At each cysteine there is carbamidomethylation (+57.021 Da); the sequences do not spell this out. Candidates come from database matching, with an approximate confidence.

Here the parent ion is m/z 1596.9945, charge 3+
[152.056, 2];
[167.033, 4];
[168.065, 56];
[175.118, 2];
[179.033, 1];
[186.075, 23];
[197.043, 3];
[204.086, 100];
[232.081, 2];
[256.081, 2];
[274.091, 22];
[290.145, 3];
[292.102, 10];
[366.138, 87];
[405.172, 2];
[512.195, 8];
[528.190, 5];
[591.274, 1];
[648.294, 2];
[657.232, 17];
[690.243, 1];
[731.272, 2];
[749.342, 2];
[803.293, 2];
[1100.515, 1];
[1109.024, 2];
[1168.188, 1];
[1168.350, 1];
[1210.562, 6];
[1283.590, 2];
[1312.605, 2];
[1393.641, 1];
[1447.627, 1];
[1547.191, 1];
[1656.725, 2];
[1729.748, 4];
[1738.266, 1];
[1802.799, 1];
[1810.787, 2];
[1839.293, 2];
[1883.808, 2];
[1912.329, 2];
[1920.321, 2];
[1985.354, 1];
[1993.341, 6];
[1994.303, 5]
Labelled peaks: {"y1": 175.12, "y2": 290.15, "y3": 405.17, "y5": 591.27, "y6": 648.29, "y7": 749.34, "HexNAc-2H2O oxonium": 168.07, "HexNAc-H2O oxonium": 186.08, "HexNAc oxonium": 204.09, "NeuAc-H2O oxonium": 274.09, "NeuAc oxonium": 292.10, "HexHexNAc oxonium": 366.14, "HexHexNAcFuc oxonium": 512.20, "Hex2HexNAc oxonium": 528.19, "HexHexNAcNeuAc oxonium": 657.23, "Y0++": 1109.02, "Y1++": 1210.56, "Y1+Fuc++": 1283.59}
Top candidate: SLGSGGSVSQLFSNFTGSVDDR plus an N-glycan near 2571 Da; its composition is open, taking the precursor as the M+1 isotope peak
Reliability: 90%

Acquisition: Digestion was done with trypsin. Fragmentation used: HCD.